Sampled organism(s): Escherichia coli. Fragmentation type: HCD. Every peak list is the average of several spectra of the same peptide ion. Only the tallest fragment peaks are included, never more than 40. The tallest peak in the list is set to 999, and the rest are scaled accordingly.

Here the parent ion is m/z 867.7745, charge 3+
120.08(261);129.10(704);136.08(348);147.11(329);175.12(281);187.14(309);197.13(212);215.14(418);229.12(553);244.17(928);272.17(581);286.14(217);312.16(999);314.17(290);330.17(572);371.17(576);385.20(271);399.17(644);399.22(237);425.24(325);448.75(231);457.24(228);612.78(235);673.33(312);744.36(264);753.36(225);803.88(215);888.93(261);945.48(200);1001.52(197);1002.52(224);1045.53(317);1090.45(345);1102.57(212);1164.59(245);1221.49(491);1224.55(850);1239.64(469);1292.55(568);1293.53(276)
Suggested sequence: C(pyrocam)VGVISLIAVTHEQQEHISDNLR
Confidence: 90%
PTMs: cyclised carbamidomethylation on C1
Intensity explained: 19%
Backbone bonds with an ion: 7 of 22
Protein: Putative uric acid sigma-54-dependent transcriptional regulator UacR (uacR, Q46802)
Position in protein: 109-131
Organism: Escherichia coli
Residues whose order the peaks leave open: C1-V4, S6-L7, A9-V10, H12-L22
Interpreted peaks:
175.12 → y1
753.36 → y12 2+
803.88 → y13 2+
888.93 → y15 2+
945.48 → y16 2+
1045.53 → y18 2+
399.17 → b4
744.36 → y12-H2O 2+
371.17 → a4